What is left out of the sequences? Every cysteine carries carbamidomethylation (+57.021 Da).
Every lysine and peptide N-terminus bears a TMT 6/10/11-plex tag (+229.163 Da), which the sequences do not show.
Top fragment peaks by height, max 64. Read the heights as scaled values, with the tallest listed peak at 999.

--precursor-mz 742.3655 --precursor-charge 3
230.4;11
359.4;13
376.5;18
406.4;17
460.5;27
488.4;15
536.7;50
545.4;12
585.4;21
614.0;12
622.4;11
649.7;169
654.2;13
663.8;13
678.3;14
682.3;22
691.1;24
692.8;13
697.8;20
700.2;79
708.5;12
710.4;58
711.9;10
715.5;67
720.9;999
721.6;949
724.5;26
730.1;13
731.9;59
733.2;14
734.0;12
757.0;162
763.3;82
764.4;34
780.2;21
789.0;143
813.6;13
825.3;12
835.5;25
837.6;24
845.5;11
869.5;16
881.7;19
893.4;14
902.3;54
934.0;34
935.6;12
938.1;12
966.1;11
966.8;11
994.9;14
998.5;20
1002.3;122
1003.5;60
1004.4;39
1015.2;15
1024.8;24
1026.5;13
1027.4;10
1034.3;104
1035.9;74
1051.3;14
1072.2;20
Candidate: EECDRLGPGM(ox)ADICK - 0.99
Modified residues: oxidation on M10
Precursor error: +2.5 ppm
Matched intensity: 11%
Cleavages seen: 4 of 14
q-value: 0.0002
Protein match: Prosaposin (PSAP, P07602)
Residues: 228-242
Organism: Homo sapiens
Observed mass: 2224.075 Da
Fragment assignments:
649.7,y3
763.3,b4
789.0,b12^2
835.5,y5
934.0,y14^2

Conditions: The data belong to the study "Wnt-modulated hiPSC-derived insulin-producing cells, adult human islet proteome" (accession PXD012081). The sample is from Homo sapiens. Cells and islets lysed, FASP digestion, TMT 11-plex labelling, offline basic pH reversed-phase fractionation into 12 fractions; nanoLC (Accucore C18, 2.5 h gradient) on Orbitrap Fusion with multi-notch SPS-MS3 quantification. Experimental condition: run type: fraction series; material: hiPSC-derived pancreatic endocrine cells and adult pancreatic islets (mixed in TMT pool); extract: basic pH reversed-phase peptide fraction. The proteins had been digested by trypsin. Precursors were fragmented using CID; instrument: Orbitrap Fusion. Fragments were measured at unit resolution, so match them within 0.5 m/z.